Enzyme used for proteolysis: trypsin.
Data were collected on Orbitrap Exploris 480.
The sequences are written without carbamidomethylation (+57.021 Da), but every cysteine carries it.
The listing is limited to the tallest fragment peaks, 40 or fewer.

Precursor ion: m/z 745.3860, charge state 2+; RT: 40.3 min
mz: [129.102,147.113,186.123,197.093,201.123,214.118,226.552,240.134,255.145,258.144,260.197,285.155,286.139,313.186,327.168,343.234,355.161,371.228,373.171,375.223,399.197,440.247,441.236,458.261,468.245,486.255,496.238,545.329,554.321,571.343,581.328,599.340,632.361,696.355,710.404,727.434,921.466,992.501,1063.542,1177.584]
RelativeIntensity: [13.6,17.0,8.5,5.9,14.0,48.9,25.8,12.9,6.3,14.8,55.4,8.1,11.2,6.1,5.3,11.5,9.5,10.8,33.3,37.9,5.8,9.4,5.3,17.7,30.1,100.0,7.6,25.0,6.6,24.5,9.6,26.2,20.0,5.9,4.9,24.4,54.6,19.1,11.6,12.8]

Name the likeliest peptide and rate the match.
1. VNVNAAPQTVEGYK [0.99]

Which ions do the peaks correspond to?
ion	m/z
y8	921.47
b2	214.12
y9	992.50
y1	147.11
y1-H2O	129.10
internal AAP	240.13
y11	1177.58
y10	1063.54
internal VEG	286.14
a2	186.12
internal VNA	285.16
y4	496.24
b3	313.19
y6	696.36
b2-NH3	197.09
internal NVNA	399.20
internal PQT	327.17

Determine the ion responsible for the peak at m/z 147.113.
Ion: y1. m/z: 147.113. Corresponds to the last residue (K), charge 1+.

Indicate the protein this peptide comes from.
Iron-only hydrogenase maturation protein HydG (Ferpe_0289, H9UA87), residues 172 to 185.